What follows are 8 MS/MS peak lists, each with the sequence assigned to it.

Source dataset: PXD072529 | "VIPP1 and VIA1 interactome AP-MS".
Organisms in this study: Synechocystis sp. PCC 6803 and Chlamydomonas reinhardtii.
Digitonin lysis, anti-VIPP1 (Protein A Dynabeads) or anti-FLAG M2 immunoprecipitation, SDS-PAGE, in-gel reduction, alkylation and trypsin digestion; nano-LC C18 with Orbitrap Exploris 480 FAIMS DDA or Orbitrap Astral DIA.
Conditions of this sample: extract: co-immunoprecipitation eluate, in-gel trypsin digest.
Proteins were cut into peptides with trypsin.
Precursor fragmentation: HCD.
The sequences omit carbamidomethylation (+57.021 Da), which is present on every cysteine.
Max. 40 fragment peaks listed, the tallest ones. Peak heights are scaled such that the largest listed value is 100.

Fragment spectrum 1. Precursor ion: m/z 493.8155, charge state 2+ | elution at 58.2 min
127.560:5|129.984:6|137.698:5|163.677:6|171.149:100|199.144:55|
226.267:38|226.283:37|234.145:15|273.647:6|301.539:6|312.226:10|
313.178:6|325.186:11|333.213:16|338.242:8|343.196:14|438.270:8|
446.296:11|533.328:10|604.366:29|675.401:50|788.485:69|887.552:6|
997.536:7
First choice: VVLAASIVSK
Confidence in the match: 99%
Matched peaks:
171.149  a2
199.144  b2
234.145  y2
312.226  b3
333.213  y3
343.196  internal-LAAS
446.296  y4
533.328  y5
604.366  y6
675.401  y7
788.485  y8
887.552  y9

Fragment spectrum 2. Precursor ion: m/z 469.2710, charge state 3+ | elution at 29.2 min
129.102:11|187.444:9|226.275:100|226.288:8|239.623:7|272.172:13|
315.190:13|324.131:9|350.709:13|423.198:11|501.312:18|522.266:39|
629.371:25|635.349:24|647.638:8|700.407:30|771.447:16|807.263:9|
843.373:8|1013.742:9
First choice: HDAVVLAAGATKPR
Confidence in the match: 90%
Matched peaks:
272.172  y2
315.190  y6^2+
324.131  b3
350.709  y7^2+
423.198  b4
501.312  y4
522.266  b5
629.371  y6
635.349  b6
700.407  y7
771.447  y8

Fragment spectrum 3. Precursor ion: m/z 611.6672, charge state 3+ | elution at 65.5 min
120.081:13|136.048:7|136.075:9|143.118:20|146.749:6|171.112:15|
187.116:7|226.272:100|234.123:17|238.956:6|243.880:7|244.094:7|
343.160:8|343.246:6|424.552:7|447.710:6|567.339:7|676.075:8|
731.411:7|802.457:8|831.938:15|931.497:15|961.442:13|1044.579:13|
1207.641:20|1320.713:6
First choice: VAAGDVIYIEANSGAVKR
Confidence in the match: 90%
Matched peaks:
136.075  Y immonium
143.118  a2
171.112  b2
244.094  internal-AGD
343.160  internal-AGDV
731.411  y7
802.457  y8
831.938  y16^2+
931.497  y9
1044.579  y10
1207.641  y11
1320.713  y12

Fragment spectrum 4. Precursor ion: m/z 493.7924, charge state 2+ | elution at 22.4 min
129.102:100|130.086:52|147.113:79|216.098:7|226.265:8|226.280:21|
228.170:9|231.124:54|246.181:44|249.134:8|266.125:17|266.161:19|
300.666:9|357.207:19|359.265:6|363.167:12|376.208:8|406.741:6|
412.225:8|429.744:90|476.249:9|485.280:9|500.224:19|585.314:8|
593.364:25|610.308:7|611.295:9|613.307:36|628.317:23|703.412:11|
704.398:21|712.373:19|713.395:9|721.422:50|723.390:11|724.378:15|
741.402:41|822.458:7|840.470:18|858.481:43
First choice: KHQSFIVK
Confidence in the match: 99%
Matched peaks:
129.102  y1-H2O
130.086  y1-NH3
147.113  y1
216.098  internal-QS
228.170  y2-H2O
246.181  y2
249.134  b2-NH3
266.125  internal-HQ
266.161  b2
359.265  y3
363.167  internal-QSF
376.208  b3-H2O
412.225  b7-NH3^2+
429.744  y7^2+
476.249  internal-QSFI
485.280  prec-NH3^2+
500.224  internal-HQSF
593.364  y5
610.308  b5-H2O
611.295  b5-NH3
628.317  b5
703.412  y6-H2O
704.398  y6-NH3
721.422  y6
723.390  b6-H2O
724.378  b6-NH3
741.402  b6
822.458  b7-H2O
840.470  b7
858.481  y7

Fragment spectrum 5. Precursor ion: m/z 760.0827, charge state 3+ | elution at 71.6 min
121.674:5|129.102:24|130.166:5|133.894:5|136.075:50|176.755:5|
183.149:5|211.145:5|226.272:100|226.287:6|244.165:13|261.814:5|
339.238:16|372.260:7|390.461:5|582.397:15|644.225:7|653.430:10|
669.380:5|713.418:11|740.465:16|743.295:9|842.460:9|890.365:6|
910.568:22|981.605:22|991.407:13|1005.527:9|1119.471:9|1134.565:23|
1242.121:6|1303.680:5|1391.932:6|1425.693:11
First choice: KITEAGIEYEYAGLSAPIKPK
Confidence in the match: 99%
Matched peaks:
129.102  y1-H2O
136.075  Y immonium
183.149  internal-PI-CO
211.145  internal-PI
244.165  y2
339.238  internal-PIK
372.260  y3
582.397  y5
653.430  y6
713.418  b7
740.465  y7
842.460  b8
910.568  y9
981.605  y10
1005.527  b9
1134.565  b10
1425.693  b13

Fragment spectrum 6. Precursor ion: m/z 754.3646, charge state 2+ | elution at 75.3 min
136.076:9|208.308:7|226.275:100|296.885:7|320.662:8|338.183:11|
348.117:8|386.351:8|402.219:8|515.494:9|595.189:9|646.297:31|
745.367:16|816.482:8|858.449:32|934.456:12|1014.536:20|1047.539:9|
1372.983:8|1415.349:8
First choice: ESGGYGVIVPQMRD
Confidence in the match: 90%
Matched peaks:
136.076  Y immonium
646.297  y5
745.367  y6
858.449  y7
1014.536  y9

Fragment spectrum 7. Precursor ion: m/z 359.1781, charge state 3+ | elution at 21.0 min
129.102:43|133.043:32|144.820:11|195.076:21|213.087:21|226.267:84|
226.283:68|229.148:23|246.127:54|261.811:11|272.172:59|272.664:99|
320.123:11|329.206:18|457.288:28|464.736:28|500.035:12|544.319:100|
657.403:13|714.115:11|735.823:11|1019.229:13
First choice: CEELQGALR
Confidence in the match: 85%
Other candidates: something else (15%)
Matched peaks:
133.043  a1
272.664  y5^2+
329.206  y6^2+
544.319  y5
657.403  y6

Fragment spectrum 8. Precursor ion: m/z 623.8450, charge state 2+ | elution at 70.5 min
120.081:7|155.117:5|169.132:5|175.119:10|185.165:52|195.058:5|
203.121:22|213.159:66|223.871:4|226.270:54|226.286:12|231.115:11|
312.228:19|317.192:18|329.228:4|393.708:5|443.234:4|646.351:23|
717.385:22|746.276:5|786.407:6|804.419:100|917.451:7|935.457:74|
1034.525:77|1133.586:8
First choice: LVVMSATLDAAR
Confidence in the match: 99%
Matched peaks:
175.119  y1
185.165  a2
203.121  internal-VM-CO
213.159  b2
231.115  internal-VM
312.228  b3
317.192  y3
393.708  y8-H2O^2+
646.351  y6
717.385  y7
786.407  y8-H2O
804.419  y8
917.451  y9-H2O
935.457  y9
1034.525  y10
1133.586  y11